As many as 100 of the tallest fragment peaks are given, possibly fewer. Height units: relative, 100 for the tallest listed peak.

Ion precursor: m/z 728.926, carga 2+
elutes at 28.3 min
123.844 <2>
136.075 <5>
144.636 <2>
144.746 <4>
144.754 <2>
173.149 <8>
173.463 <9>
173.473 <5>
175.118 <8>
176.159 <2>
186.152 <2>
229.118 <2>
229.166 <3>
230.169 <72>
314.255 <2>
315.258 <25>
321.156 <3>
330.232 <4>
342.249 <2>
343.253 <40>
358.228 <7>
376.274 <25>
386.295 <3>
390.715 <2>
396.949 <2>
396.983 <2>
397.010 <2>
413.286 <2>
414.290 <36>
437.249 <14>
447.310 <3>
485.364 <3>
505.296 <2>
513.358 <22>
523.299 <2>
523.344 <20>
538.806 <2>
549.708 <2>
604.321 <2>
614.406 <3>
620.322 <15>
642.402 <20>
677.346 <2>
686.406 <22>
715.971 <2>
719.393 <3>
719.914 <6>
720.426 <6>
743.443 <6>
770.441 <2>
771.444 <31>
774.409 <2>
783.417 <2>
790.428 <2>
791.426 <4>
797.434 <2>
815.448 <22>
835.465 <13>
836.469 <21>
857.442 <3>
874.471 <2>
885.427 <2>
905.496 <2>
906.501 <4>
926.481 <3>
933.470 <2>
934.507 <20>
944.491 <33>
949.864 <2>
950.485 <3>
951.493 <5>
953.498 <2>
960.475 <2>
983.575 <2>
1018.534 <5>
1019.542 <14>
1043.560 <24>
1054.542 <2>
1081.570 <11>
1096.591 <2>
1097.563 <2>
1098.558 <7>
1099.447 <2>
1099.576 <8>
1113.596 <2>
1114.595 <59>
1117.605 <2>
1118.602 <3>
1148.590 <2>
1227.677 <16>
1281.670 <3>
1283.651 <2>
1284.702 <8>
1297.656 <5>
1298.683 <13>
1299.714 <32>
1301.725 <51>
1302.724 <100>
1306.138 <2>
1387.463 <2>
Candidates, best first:
#1 (+229.16)-IAVEEYFK(+229.16), 0.99
Modified residues: a TMT 6/10/11-plex tag on the N-terminus and a TMT 6/10/11-plex tag on K8; Molecular formula: C64[13C]8H111N11[15N]2O18; Theoretical neutral mass: 1455.8379 Da; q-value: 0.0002; Source protein: Sterol 24-C-methyltransferase (CTHT_0006340, G0RYD9); Residues: 49-56; Neutral mass: 1455.837 Da; Residues whose order the peaks leave open: none
Interpreted peaks:
- 230.17: whole tag
- 1114.60: y7
- 343.25: b1
- 414.29: b2
- 944.49: y5
- 771.44: b5
- 315.26: a1
- 376.27: y1
- 1043.56: y6
- 686.41: y3
- 513.36: b3
- 815.45: y4
- 642.40: b4
- 934.51: b6
- 523.34: y2
- 1081.57: b7
- 719.91: prec-H2O++
- 743.44: a5
- 136.08: immonium Y
- 926.48: y5-H2O
- 614.41: a4
- 386.30: a2
- 485.36: a3
- 1097.56: y7-NH3
- 797.43: y4-H2O
- 1096.59: y7-H2O
- 229.12: internal VE

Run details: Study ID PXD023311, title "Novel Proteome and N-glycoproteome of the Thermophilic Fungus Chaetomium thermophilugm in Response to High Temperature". Sampled organism(s): Thermochaetoides thermophila. The sample: strain: CGMCC 3.17990; material: mycelium; medium: CCM medium; time: 3 days growth; temperature: 30, 50 and 55 °C mixed in one TMT set; fraction: 3. The digest was prepared with trypsin. Spectra from Q Exactive Plus, fragmentation method HCD.